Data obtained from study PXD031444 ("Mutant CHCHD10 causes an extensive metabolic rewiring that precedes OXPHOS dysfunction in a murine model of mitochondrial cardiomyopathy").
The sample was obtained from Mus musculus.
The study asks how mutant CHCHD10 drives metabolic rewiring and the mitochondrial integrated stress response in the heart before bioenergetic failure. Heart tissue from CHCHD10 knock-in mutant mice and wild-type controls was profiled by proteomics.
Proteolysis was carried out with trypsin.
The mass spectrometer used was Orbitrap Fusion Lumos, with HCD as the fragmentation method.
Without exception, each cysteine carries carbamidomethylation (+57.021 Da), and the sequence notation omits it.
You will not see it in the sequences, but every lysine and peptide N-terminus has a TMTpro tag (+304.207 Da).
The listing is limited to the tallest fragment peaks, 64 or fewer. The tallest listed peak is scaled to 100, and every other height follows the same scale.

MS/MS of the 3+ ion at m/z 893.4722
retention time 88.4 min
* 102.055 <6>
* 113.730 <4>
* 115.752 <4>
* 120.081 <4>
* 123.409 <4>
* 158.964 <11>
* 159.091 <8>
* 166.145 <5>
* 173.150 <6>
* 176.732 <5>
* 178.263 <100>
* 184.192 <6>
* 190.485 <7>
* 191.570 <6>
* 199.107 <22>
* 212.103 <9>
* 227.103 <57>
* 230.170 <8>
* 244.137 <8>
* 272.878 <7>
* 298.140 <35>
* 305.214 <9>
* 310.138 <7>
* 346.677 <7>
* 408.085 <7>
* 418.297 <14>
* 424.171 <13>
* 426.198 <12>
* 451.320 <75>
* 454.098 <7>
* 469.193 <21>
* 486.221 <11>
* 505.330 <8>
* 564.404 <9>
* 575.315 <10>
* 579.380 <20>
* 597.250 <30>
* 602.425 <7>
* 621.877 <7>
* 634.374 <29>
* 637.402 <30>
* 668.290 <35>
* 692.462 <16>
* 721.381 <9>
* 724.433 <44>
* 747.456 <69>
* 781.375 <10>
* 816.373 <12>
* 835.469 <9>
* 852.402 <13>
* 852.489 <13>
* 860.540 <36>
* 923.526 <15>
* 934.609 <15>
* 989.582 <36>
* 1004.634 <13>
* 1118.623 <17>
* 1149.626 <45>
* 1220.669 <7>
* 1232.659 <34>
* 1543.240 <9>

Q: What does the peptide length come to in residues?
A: The peptide has 18 residues.

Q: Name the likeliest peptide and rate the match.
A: LSELLEENPEAPEAQSWK, probable, 90%

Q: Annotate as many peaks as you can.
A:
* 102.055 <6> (E immonium)
* 113.730 <4> (unknown)
* 115.752 <4> (unknown)
* 120.081 <4> (unknown)
* 123.409 <4> (unknown)
* 158.964 <11> (unknown)
* 159.091 <8> (W immonium)
* 166.145 <5> (unknown)
* 173.150 <6> (unknown)
* 176.732 <5> (unknown)
* 178.263 <100> (unknown)
* 184.192 <6> (unknown)
* 190.485 <7> (unknown)
* 191.570 <6> (unknown)
* 199.107 <22> (int(PE-CO))
* 212.103 <9> (int(NP))
* 227.103 <57> (int(PE))
* 230.170 <8> (unknown)
* 244.137 <8> (unknown)
* 272.878 <7> (unknown)
* 298.140 <35> (int(PEA))
* 305.214 <9> (intact tag)
* 310.138 <7> (unknown)
* 346.677 <7> (unknown)
* 408.085 <7> (unknown)
* 418.297 <14> (b1+)
* 424.171 <13> (unknown)
* 426.198 <12> (int(PEAQ))
* 451.320 <75> (y1+)
* 454.098 <7> (unknown)
* 469.193 <21> (unknown)
* 486.221 <11> (int(LEEN))
* 505.330 <8> (b2+)
* 564.404 <9> (unknown)
* 575.315 <10> (y7++)
* 579.380 <20> (unknown)
* 597.250 <30> (unknown)
* 602.425 <7> (unknown)
* 621.877 <7> (unknown)
* 634.374 <29> (b3+)
* 637.402 <30> (y2+)
* 668.290 <35> (unknown)
* 692.462 <16> (unknown)
* 721.381 <9> (unknown)
* 724.433 <44> (y3+)
* 747.456 <69> (b4+)
* 781.375 <10> (unknown)
* 816.373 <12> (unknown)
* 835.469 <9> (y4-NH3+)
* 852.402 <13> (unknown)
* 852.489 <13> (y4+)
* 860.540 <36> (b5+)
* 923.526 <15> (y5+)
* 934.609 <15> (unknown)
* 989.582 <36> (b6+)
* 1004.634 <13> (unknown)
* 1118.623 <17> (b7+)
* 1149.626 <45> (y7+)
* 1220.669 <7> (y8+)
* 1232.659 <34> (b8+)
* 1543.240 <9> (unknown)

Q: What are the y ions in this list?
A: y1, y2, y3, y4, y5, y7 and y8.

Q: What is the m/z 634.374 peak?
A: For m/z 634.374, the assignment is b3+: the first 3 residues (LSE), charge 1+.

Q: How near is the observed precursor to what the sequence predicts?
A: The theoretical m/z is 893.4771, which gives an error of -5.5 ppm.

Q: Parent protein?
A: Dystonin (Dst, Q91ZU6), residues 4510 to 4527.